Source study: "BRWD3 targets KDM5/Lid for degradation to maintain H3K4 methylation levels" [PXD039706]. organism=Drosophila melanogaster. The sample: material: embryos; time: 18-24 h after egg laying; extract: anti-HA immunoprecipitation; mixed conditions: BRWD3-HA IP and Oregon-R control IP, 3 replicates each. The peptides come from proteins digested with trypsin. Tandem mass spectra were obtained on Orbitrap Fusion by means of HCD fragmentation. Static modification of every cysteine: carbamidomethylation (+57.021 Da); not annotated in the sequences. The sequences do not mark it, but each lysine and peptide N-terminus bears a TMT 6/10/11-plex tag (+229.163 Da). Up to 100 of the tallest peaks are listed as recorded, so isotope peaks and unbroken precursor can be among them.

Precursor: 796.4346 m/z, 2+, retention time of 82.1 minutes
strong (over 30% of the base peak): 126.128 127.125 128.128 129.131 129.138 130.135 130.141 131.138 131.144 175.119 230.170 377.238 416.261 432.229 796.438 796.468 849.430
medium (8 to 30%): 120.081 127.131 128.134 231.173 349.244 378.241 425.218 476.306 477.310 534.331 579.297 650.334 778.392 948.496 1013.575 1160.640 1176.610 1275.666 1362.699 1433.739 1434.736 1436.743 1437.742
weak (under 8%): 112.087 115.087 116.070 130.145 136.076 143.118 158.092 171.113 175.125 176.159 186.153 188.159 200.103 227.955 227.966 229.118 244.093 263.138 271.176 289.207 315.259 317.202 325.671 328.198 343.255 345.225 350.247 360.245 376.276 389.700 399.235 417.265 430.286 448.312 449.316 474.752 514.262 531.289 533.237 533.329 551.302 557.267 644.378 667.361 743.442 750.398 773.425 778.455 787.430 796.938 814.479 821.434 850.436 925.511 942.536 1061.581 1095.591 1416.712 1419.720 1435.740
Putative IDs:
1. SDFAQAVIDAGLR	0.99
Modified residues: only the fixed ones
Precursor mass error: -1.4 ppm
Explained intensity: 71%
Cleavages seen: 11 of 12
Taxon: Drosophila melanogaster
Order not shown by the fragments: G11-L12
Ion assignments: 112.09 (imm R-17), 120.08 (imm F), 126.13 (reporter ion), 127.13 (reporter ion), 127.13 (reporter ion), 128.13 (reporter ion), 128.13 (reporter ion), 129.13 (reporter ion), 129.14 (reporter ion), 130.14 (reporter ion), 130.14 (reporter ion), 130.15 (reporter ion), 131.14 (reporter ion), 131.14 (reporter ion), 143.12 (int(AV-28)), 158.09 (y1-17), 171.11 (int(AV)), 175.12 (y1), 200.10 (int(AQ)), 229.12 (int(ID)), 230.17 (tag ion), 231.17 (tag ion isotope), 244.09 (int(DAG)), 271.18 (y2-17), 289.21 (a1), 317.20 (b1), 328.20 (y3-17), 345.23 (y3), 399.24 (y4-17), 416.26 (y4), 417.27 (y4 isotope), 432.23 (b2), 514.26 (y5-17), 531.29 (y5), 551.30 (a3), 579.30 (b3), 644.38 (y6), 650.33 (b4), 743.44 (y7), 750.40 (a5), 778.39 (b5), 787.43 (parent-18^2+), 796.44 (parent^2+), 796.94 (parent^2+ isotope), 814.48 (y8), 821.43 (a6), 849.43 (b6), 850.44 (b6 isotope), 925.51 (y9-17), 942.54 (y9), 948.50 (b7), 1013.58 (y10), 1061.58 (b8), 1160.64 (y11), 1176.61 (b9), 1275.67 (y12)